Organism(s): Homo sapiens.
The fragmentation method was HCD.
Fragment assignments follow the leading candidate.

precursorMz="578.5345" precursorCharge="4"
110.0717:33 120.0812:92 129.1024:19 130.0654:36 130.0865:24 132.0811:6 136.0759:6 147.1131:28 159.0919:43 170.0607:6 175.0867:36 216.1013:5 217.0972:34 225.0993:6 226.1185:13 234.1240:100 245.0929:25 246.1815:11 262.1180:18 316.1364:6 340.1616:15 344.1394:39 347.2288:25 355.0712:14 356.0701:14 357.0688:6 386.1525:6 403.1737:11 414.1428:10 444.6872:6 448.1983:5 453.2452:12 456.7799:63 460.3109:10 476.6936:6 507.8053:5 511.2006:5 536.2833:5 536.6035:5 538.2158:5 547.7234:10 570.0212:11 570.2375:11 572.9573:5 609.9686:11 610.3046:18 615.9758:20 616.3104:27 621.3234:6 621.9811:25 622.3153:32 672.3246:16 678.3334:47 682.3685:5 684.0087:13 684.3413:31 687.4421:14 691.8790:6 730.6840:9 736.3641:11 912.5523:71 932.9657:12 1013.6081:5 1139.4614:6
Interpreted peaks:
| m/z | ion |
|---|---|
| 147.1131 | y_1 +K |
| 246.1815 | y_2 +V |
| 347.2288 | y_3 +T |
| 460.3109 | y_4 +I |
| 687.4421 | y_6 +NL |
| 912.5523 | y_8 +PQ |
| 456.7799 | y_8^2 |
| 1013.6081 | y_9 +T |
| 621.9811 | y_17^3 |
| 684.0087 | y_18^3 +W |
| 262.1180 | b_2 +NF |
| 448.1983 | b_3 +W |
| 129.1024 | y_1-H2O |
| 130.0865 | y_1-NH3 |
| 682.3685 | y_13-H2O^2 |
| 245.0929 | b_2-NH3 |
| 234.1240 | a_2 |
| 225.0993 | internal SH |
| 226.1185 | internal PQ |
| 340.1616 | internal PQN |
| 453.2452 | internal PQNL |
| 110.0717 | immonium H |
| 120.0812 | immonium F |
| 159.0919 | immonium W |
| 622.3153 | y_17^3 iso1 |
| 684.3413 | y_18^3 iso1 |
Interpretation: NFWEESHGSSHTPQNLITVK
Reliability: 90%
Elemental formula: C102H151N29O33 | Theoretical neutral mass: 2310.1029 Da | Backbone bonds with an ion: 9 of 19 | Neutral mass: 2310.109 Da | Order not shown by the fragments: N1-F2, E4-H11, P13-Q14, N15-L16